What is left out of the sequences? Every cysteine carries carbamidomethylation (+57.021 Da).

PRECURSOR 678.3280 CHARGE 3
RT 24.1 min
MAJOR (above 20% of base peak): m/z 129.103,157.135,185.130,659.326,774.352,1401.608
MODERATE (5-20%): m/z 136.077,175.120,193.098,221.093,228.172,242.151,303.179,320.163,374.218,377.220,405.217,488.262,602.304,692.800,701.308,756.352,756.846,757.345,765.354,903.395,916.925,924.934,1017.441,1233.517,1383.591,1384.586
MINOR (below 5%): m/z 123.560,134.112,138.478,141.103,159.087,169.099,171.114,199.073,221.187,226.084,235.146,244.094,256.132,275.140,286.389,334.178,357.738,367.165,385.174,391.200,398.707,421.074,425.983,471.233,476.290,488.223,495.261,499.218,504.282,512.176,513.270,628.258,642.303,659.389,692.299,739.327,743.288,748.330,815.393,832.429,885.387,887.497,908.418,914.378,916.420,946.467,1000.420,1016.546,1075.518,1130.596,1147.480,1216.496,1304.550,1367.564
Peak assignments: y1 +R (175.12), y2 +Q (303.18), y3 +A (374.22), y4 +N (488.26), y5 +N (602.30), y6 +G (659.33), y7 +D (774.35), y8 +E (903.40), y9 +N (1017.44), y11 +SE (1233.52), y12 +A (1304.55), y13 +P (1401.61), y13²⁺ (701.31), y14²⁺ +K (765.35), y17²⁺ +GYV (924.93), b2 +AL (185.13), b3 +G (242.15), b4 +Y (405.22), b5 +V (504.28), b9 (887.50), b10 +E (1016.55), b11 +N (1130.60), y4-NH3 (471.23), y6-NH3 (642.30), y8-H2O (885.39), y9-NH3 (1000.42), y11-NH3 (1216.50), y13-H2O (1383.59), y13-NH3 (1384.59), y13-H2O²⁺ (692.30), y13-NH3²⁺ (692.80), y14-NH3²⁺ (756.85), y17-NH3²⁺ (916.42), a2 (157.14), a4 (377.22), a5 (476.29), internal PA-CO (141.10), internal PA (169.10), internal LG (171.11), internal GY-CO (193.10), internal GY (221.09), internal EN-H2O (226.08), internal VK (228.17), internal EN (244.09), internal PAS (256.13), internal GYV (320.16), internal LGY (334.18), internal PASE (385.17), internal PASEN (499.22), internal PASENE (628.26), Y immonium (136.08), y14-NH3²⁺ 13C (757.35), y17-NH3²⁺ 13C (916.93)
Candidate peptides:
- ALGYVKPASENEDGNNAQR	0.99
Modifications: none; Share of listed intensity explained: 79%; Backbone bonds with an ion: 17 of 18; Protein: Cleavage and polyadenylation specificity factor subunit 4 (LOC113497864, A0A7E5VYL7); Measured neutral mass: 2031.962 Da; Residues the ladder does not order: A1-L2

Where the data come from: Source organism: Trichoplusia ni. Conditions of this sample: strain: High Five cells; material: purified recombinant human UBR4/KCMF1/CALM1 complex with copurified insect proteins; extract: HisTrap affinity and size-exclusion purification. Digestion of the proteins employed trypsin. Note that the data were acquired on Orbitrap Exploris 480 with HCD fragmentation.